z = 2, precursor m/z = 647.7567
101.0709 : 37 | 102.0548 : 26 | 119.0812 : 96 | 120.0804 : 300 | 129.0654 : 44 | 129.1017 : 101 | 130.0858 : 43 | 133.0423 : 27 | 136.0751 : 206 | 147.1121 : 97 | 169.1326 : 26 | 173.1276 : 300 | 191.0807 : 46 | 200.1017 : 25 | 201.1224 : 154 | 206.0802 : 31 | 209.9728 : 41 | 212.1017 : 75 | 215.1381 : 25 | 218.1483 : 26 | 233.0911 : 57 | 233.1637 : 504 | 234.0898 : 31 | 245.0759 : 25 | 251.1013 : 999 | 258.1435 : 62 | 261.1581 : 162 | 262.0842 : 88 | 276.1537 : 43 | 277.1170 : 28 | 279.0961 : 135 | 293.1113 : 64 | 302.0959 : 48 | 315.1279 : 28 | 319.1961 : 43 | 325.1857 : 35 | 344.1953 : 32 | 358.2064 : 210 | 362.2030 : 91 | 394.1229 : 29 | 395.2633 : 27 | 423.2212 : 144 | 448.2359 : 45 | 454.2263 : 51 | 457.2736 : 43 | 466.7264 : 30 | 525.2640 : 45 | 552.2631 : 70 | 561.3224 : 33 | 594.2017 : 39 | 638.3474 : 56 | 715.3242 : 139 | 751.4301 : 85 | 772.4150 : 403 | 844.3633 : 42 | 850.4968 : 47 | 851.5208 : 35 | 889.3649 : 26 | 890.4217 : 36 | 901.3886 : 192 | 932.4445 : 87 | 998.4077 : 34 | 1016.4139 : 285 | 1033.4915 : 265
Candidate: DYDGEYEFEK
How sure: secure, 99%
Elemental formula: C58H75N11O23
Intensity explained: 46%
Bond coverage: 8 of 9
Observed mass: 1293.499 Da
Cleavage: one end was not made by the enzyme
Stretches of unproven order: D1-Y2
Peak assignments: y1 (147.1121), y2 (276.1537), y3 (423.2212), y4 (552.2631), y5 (715.3242), y6 (844.3633), y7 (901.3886), y8 (1016.4139), b2 (279.0961), b3 (394.1229), y1-H2O (129.1017), y1-NH3 (130.0858), y2-H2O (258.1435), y8-H2O (998.4077), a2 (251.1013), int EF (277.1170), int EY (293.1113), int DGE (302.0959), imm(E) (102.0548), imm(F) (120.0804), imm(Y) (136.0751)

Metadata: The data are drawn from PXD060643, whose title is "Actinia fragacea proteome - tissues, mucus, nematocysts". Biological source: Actinia fragacea. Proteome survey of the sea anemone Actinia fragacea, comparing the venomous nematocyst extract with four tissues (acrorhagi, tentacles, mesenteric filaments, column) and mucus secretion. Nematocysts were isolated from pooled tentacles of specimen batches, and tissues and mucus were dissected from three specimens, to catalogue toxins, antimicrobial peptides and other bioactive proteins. Experimental condition: extract: SDT buffer protein extract, trypsin digest. Digestion of the proteins employed trypsin. The measurements used Q Exactive HF as the mass spectrometer and HCD for fragmentation.